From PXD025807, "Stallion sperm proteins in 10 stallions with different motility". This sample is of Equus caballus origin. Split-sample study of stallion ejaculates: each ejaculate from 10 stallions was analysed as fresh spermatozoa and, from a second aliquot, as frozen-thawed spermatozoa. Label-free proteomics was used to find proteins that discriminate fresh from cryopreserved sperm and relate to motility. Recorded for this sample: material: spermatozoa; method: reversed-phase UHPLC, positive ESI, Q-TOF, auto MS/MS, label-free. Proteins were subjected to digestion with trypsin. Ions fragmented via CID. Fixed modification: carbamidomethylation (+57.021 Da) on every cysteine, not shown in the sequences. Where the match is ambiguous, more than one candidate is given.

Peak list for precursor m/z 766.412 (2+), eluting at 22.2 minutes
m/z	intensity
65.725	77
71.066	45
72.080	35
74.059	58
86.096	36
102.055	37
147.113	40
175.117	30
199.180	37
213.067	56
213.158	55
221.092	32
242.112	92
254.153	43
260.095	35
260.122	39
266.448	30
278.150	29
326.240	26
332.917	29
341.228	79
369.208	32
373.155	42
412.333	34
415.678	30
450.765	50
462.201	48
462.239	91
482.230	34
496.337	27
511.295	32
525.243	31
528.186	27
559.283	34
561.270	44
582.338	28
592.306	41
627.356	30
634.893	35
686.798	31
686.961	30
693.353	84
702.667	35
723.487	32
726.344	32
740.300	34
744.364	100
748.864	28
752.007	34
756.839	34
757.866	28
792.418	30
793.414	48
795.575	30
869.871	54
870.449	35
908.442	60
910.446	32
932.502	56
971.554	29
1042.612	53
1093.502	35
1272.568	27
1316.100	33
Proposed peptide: VLLLDGEVTPYANK
Chance of being right: 0.80
What each peak is:
65.725	77	?
71.066	45	?
72.080	35	imm. V
74.059	58	imm. T
86.096	36	imm. L/I
102.055	37	imm. E
147.113	40	y1
175.117	30	?
199.180	37	?
213.067	56	?
213.158	55	b2
221.092	32	?
242.112	92	?
254.153	43	?
260.095	35	?
260.122	39	?
266.448	30	?
278.150	29	?
326.240	26	b3
332.917	29	?
341.228	79	?
369.208	32	?
373.155	42	?
412.333	34	?
415.678	30	?
450.765	50	?
462.201	48	?
462.239	91	?
482.230	34	?
496.337	27	?
511.295	32	?
525.243	31	?
528.186	27	?
559.283	34	?
561.270	44	?
582.338	28	?
592.306	41	y5
627.356	30	?
634.893	35	?
686.798	31	?
686.961	30	?
693.353	84	y6
702.667	35	?
723.487	32	?
726.344	32	?
740.300	34	?
744.364	100	?
748.864	28	?
752.007	34	?
756.839	34	?
757.866	28	?
792.418	30	y7
793.414	48	?
795.575	30	?
869.871	54	?
870.449	35	?
908.442	60	?
910.446	32	?
932.502	56	?
971.554	29	?
1042.612	53	?
1093.502	35	y10
1272.568	27	?
1316.100	33	?
Probably co-isolated: SATMVAAYLIQVHK, 2+, precursor 766.42. Ions: 260.122 b3, 511.295 y4, 561.270 b6, 908.442 b9, 971.554 y8